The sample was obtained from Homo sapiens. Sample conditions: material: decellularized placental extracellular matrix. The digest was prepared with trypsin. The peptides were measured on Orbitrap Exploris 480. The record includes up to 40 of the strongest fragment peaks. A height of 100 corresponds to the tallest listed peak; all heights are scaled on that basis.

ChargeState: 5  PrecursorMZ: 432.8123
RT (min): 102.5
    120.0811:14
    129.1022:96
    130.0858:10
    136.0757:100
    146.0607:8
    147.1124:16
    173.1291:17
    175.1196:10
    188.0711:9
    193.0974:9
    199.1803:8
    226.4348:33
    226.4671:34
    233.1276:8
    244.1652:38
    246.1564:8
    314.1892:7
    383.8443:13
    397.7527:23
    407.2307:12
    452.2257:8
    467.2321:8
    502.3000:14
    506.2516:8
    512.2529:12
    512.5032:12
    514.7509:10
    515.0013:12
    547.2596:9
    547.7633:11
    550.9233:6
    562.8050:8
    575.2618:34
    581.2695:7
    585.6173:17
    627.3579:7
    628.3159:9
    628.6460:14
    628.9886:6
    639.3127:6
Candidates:
  NYKGYEKKPYC[+57.0215]NAHYPK	secure, 99%
Mods: carbamidomethylation on C11 | Precursor error: -0.3 ppm | Share of listed intensity explained: 55% | Residues whose order the peaks leave open: N1-Y2, G4-Y5, E6-K7, P9-H14
Assigned peaks:
y(1)-H2O	129.1022
y(1)-NH3	130.0858
immonium Y	136.0757
y(1)	147.1124
y(2)	244.1652
y(9)+++	383.8443
y(3)	407.2307
y(12)+++	512.2529
y(9)++	575.2618
y(14)+++	585.6173
y(15)+++	628.3159
y(15)+++ iso1	628.6460
y(10)++	639.3127